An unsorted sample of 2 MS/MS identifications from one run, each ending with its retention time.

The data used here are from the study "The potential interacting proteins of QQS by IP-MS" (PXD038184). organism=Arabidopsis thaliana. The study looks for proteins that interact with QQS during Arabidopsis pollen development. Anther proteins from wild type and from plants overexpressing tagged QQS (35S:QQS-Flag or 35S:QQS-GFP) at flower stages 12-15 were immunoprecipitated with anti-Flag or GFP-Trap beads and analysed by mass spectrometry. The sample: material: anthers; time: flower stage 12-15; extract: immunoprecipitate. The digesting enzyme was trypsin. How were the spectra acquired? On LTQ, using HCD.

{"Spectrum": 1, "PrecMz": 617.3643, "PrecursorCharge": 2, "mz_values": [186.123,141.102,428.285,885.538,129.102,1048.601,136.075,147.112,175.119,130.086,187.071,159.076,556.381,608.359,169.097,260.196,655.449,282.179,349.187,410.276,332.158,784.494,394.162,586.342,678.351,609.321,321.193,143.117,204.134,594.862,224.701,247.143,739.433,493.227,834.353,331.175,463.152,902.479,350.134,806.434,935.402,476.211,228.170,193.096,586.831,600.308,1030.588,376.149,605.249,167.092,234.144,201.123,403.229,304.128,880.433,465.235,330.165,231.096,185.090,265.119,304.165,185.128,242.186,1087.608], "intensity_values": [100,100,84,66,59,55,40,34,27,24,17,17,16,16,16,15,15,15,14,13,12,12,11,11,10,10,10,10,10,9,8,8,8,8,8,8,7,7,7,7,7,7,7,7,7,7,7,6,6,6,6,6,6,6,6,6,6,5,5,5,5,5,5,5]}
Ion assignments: b1 (186.123) | internal PA-CO (141.102) | y4 (428.285) | y8 (885.538) | y1-H2O (129.102) | y9 (1048.601) | imm Y (136.075) | y1 (147.112) | y1-NH3 (130.086) | y5 (556.381) | p-H2O²⁺ (608.359) | internal PA (169.097) | y2 (260.196) | y6 (655.449) | internal PAL (282.179) | b2 (349.187) | y4-H2O (410.276) | b2-NH3 (332.158) | y7 (784.494) | internal YTE (394.162) | b5 (678.351) | a2 (321.193) | internal YTEV (493.227) | b2-H2O (331.175) | b6 (806.434) | internal VK (228.170) | y9-H2O (1030.588) | internal YTE-H2O (376.149) | internal TEV (330.165) | internal TE (231.096) | internal YT (265.119) | internal AL (185.128) | y2-H2O (242.186) | b9 (1087.608)
Putative peptide: [+57.0215]-KYTEVKPALK, probability 0.85
Elution time: 11.2 minutes

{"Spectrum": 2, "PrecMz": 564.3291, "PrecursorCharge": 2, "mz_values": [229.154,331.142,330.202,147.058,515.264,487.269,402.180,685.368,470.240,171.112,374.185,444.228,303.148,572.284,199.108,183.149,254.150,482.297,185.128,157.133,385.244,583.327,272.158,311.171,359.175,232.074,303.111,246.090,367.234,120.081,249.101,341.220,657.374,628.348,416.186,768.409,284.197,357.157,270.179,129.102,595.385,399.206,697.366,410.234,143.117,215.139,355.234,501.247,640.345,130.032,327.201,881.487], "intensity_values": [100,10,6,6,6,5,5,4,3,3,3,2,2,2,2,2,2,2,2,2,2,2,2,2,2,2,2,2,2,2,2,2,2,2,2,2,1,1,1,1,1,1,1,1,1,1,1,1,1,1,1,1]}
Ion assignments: y2 (229.154) | internal C[+71.0371]GV (331.142) | y3 (330.202) | b5 (515.264) | a5 (487.269) | internal AC[+71.0371]GV (402.180) | b7 (685.368) | internal IG (171.112) | internal C[+71.0371]GVI (444.228) | internal TP (199.108) | internal GLT-H2O (254.150) | y5-H2O (482.297) | b2 (185.128) | a2 (157.133) | internal IGLT (385.244) | internal GLT (272.158) | b3 (359.175) | internal C[+71.0371]G (232.074) | internal AC[+71.0371]G (303.111) | internal AC[+71.0371] (246.090) | a7 (657.374) | b6 (628.348) | internal IGL (284.197) | internal GVI (270.179) | y6-H2O (595.385) | internal IG-CO (143.117) | internal LT (215.139) | internal GVIG (327.201) | b9-H2O (881.487)
Putative peptide: LAC[+71.0371]GVIGLTPL, probability 0.90
Elution time: 27.0 minutes